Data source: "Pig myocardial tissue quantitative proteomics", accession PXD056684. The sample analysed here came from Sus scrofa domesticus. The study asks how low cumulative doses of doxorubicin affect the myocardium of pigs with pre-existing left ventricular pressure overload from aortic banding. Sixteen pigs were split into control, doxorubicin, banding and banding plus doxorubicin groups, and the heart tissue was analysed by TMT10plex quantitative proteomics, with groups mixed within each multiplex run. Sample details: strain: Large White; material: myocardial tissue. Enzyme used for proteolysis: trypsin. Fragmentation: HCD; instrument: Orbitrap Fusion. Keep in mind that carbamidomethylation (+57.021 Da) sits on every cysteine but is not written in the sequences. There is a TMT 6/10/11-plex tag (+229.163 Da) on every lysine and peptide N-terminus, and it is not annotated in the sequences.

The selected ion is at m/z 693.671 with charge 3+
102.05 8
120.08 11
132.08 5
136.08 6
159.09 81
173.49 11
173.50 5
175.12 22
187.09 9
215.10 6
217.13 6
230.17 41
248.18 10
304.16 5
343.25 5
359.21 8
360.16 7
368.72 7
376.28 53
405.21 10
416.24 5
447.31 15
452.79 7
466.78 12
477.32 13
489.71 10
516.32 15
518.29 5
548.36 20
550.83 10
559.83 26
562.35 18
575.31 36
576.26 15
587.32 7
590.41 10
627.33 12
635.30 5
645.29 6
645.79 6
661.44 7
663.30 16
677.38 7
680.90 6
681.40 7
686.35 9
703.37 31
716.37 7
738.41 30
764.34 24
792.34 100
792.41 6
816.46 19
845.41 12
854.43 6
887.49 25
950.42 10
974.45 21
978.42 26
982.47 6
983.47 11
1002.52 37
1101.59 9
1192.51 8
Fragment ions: [(175.12, "y1 +R"), (304.16, "y2 +E"), (405.21, "y3 +T"), (518.29, "y4 +L"), (575.31, "y5 +G"), (703.37, "y6 +Q"), (816.46, "y7 +L"), (887.49, "y8 +A"), (1002.52, "y9 +D"), (1101.59, "y10 +V"), (359.21, "b1 +E"), (416.24, "b2 +G"), (576.26, "b3 +C"), (663.30, "b4 +S"), (792.34, "b5 +E"), (978.42, "b6 +W"), (1192.51, "b8 +VD"), (686.35, "y6-NH3"), (645.29, "b4-H2O"), (635.30, "a4"), (764.34, "a5"), (950.42, "a6"), (215.10, "int(VD)"), (102.05, "immonium E"), (159.09, "immonium W"), (230.17, "tag ion")]
Candidate peptides:
- EGCSEWVDALQGLTER, 0.99
Formula: C85[13C]4H140N23[15N]O31S
Share of listed intensity explained: 56%
Backbone bonds with an ion: 15 of 15
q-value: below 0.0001
Stretches of unproven order: none